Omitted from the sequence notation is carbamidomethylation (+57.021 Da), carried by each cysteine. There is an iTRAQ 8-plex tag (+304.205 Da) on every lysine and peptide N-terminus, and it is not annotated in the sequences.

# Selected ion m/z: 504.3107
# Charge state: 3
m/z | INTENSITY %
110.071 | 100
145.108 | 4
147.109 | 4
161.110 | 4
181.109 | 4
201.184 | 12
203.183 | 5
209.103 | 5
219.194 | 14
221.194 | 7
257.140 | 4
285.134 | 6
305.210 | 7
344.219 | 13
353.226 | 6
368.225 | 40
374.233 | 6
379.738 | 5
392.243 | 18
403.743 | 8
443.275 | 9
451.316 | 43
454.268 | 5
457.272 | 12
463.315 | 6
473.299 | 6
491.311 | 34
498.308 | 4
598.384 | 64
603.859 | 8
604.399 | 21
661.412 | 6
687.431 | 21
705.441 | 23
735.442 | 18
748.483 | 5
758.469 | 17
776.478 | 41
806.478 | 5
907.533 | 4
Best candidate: SVLTAHFK, 0.99
Chemical formula: C56[13C]14H115N17[15N]2O17; Calculated monoisotopic mass: 1509.9129 Da; Mass error: -1.7 ppm; Bond coverage: 7 of 7; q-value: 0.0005; Protein: GAE domain-containing protein (PHATR_13511, B5Y3G8); Position in protein: 845-852; Precursor neutral mass: 1509.910 Da; Order not fixed by the main ion series: none
Marked peaks: 451.316 [y1 +K], 598.384 [y2 +F], 735.442 [y3 +H], 368.225 [y3 2+], 806.478 [y4 +A], 403.743 [y4 2+], 907.533 [y5 +T], 454.268 [y5 2+], 392.243 [b1 +S], 491.311 [b2 +V], 604.399 [b3 +L], 705.441 [b4 +T], 776.478 [b5 +A], 457.272 [b6 2+ +H], 473.299 [b2-H2O], 687.431 [b4-H2O], 758.469 [b5-H2O], 463.315 [a2], 748.483 [a5], 498.308 [parent-H2O 3+], 181.109 [int(AH-CO)], 209.103 [int(AH)], 257.140 [int(HF-CO)], 285.134 [int(HF)], 110.071 [immonium H], 305.210 [cleaved tag]

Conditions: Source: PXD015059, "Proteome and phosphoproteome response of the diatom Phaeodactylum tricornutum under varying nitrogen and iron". The sample material stems from Phaeodactylum tricornutum. The sample: material: cells. Digest: trypsin. Instrument for these spectra: LTQ Orbitrap Velos.